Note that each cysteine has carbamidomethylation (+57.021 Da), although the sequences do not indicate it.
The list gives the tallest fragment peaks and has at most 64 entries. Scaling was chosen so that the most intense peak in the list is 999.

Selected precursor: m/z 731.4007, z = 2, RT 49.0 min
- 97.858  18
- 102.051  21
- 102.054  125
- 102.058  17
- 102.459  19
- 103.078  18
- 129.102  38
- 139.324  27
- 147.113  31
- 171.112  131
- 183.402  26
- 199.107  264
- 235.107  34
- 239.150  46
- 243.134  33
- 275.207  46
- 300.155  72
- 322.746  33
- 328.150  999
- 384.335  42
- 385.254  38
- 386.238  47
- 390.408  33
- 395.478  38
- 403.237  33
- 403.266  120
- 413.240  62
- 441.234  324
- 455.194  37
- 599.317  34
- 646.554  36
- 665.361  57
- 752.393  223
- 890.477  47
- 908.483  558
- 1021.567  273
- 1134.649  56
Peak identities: 147.11 y1 +K; 275.21 y2 +K; 403.27 y3 +Q; 665.36 y5 +FD; 752.39 y6 +S; 908.48 y8 +GV; 1021.57 y9 +I; 1134.65 y10 +I; 199.11 b2 +(+27.99)-GL; 328.15 b3 +E; 441.23 b4 +I; 129.10 y1-H2O; 385.25 y3-H2O; 386.24 y3-NH3; 890.48 y8-H2O; 171.11 a2; 300.16 a3; 413.24 a4; 235.11 int(SF); 243.13 int(LE); 102.05 immonium E
Proposed peptide: (+27.99)-GLEIIGVSFDQKK (confidence 90%)
Chemical formula: C66H108N16O21
Calculated mass: 1460.7875 Da
Error: -0.4 ppm
Intensity explained: 88%
Cleavages seen: 9 of 12
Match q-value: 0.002
Order taken from the database: G1-L2, G6-V7, F9-D10

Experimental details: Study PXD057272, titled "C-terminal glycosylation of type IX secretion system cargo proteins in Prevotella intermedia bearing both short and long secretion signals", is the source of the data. Species of origin: Prevotella intermedia ATCC 25611 = DSM 20706. Experimental condition: strain: ATCC 25611; medium: brain-heart infusion and tryptic soy broth with hemin, vitamin K and cysteine; time: 24 h growth. The protease here was trypsin. Note that the instrument was Orbitrap Fusion Lumos.